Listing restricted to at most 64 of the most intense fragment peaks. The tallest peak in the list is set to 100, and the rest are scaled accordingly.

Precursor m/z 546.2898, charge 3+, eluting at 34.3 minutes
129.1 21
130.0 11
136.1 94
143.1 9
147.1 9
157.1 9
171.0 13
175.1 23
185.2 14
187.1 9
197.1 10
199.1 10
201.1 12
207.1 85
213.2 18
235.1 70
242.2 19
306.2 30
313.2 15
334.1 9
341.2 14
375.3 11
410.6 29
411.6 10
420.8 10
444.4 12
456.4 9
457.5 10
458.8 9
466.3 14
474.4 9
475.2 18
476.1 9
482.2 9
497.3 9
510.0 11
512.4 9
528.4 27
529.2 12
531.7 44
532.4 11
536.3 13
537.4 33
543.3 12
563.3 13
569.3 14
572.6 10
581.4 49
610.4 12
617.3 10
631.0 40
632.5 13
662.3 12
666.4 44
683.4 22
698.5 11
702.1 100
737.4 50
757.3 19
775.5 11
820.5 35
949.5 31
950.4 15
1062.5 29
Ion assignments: y1 = 175.1 | y3 = 375.3 | y4 = 512.4 | y5 = 569.3 | y6 = 683.4 | y7 = 820.5 | y7++ = 410.6 | y8 = 949.5 | y8++ = 475.2 | y9 = 1062.5 | y9++ = 531.7 | y10++ = 581.4 | y11++ = 631.0 | y12++ = 666.4 | y13++ = 702.1 | y14++ = 737.4 | b2 = 235.1 | b3 = 306.2 | b11++ = 563.3 | a2 = 207.1 | imm. Y = 136.1 | y8 iso1 = 950.4
Potential peptides:
- YAAAVVLEHNGHTVR (confidence 99%)
Modified residues: none; Precursor mass error: -0.3 ppm; Intensity explained: 62%; Neutral mass: 1635.848 Da; Residues the ladder does not order: T13-V14

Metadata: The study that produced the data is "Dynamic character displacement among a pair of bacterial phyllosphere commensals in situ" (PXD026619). The study's record names Rhizobium sp. Leaf68 and Sphingomonas sp. Leaf257. The sample was digested using trypsin. The measurements used Orbitrap Fusion as the mass spectrometer and HCD for fragmentation. MS2 resolution: low (0.5 m/z tolerance).